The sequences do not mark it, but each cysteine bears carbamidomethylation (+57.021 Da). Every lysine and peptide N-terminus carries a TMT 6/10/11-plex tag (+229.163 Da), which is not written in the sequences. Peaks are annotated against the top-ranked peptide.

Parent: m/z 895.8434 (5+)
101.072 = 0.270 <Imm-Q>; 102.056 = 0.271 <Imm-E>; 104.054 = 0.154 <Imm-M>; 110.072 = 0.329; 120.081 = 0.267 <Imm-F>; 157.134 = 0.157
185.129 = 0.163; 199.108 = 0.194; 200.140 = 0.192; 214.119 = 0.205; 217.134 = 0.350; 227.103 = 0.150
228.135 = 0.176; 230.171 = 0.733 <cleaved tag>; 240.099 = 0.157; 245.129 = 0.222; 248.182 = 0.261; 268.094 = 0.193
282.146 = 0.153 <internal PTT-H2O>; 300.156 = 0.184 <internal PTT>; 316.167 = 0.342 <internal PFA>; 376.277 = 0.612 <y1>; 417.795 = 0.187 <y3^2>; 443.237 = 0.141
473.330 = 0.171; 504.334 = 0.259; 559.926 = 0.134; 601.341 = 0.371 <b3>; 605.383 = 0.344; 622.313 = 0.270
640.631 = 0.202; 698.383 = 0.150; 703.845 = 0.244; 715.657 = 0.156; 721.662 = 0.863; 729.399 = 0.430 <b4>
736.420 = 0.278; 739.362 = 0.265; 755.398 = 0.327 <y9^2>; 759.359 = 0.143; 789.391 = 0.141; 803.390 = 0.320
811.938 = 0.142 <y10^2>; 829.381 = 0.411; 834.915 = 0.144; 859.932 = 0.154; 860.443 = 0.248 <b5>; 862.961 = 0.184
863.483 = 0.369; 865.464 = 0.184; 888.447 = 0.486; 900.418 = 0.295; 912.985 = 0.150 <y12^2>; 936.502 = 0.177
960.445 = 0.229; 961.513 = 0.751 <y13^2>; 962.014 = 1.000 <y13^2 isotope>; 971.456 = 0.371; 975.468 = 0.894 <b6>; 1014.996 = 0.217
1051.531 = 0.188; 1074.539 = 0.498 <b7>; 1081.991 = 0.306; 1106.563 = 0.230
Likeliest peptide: ELEQMDVSS[Phospho]EVNIVNPFALEPTTLDNEDSDTKK
Estimated confidence: possible
Alternatives: ELEQMDVS[Phospho]SEVNIVNPFALEPTTLDNEDSDTKK - unlikely
The doubt is over which residue is modified.
Source protein: Excitatory amino acid transporter 3 (Slc1a1, P51906)
Protein positions: 468-500
Observed mass: 4474.181 Da

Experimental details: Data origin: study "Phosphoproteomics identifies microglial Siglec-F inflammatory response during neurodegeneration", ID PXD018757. The biological material was derived from Mus musculus. Sample details: method: TMT labelled, phosphopeptide enrichment, LC-MS/MS. The sample was digested using trypsin. Fragmented using HCD.